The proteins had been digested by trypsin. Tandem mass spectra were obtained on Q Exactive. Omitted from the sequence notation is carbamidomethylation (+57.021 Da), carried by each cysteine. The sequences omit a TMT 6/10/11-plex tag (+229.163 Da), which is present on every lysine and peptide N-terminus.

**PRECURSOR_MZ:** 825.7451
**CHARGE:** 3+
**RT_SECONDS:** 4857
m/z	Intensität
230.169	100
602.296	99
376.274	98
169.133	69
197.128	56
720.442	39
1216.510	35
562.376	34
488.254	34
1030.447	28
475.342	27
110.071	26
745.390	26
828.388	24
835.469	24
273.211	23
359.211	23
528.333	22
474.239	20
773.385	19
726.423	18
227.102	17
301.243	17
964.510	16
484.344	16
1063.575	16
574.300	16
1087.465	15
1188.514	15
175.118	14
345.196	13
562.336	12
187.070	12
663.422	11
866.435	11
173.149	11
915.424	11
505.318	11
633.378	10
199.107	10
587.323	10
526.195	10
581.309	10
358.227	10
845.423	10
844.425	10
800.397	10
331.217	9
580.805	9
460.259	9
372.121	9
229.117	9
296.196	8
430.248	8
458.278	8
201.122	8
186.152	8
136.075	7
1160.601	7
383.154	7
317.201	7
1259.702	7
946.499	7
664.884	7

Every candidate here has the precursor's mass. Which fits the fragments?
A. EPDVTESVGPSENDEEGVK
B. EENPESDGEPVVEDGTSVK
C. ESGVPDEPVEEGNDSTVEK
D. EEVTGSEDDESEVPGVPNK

B
A count of matched b and y ions gives 3 for A, 17 for B, 3 for C and 5 for D.

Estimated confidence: near certain
Annotated peaks: {"169.13": "int. PV-CO", "187.07": "int. GE", "197.13": "int. PV", "199.11": "int. PE-CO", "201.12": "int. VE-CO", "227.10": "int. PE", "229.12": "int. VE", "230.17": "tag ion", "296.20": "int. PVV", "331.22": "a1", "359.21": "b1", "376.27": "y1", "460.26": "a2", "475.34": "y2", "488.25": "b2", "562.38": "y3", "574.30": "a3", "602.30": "b3", "663.42": "y4", "720.44": "y5", "800.40": "a5", "828.39": "b5", "835.47": "y6", "915.42": "b6", "946.50": "y7-H2O", "964.51": "y7", "1030.45": "b7", "1063.58": "y8", "1087.47": "b8", "1188.51": "a9", "1216.51": "b9", "1259.70": "y10"}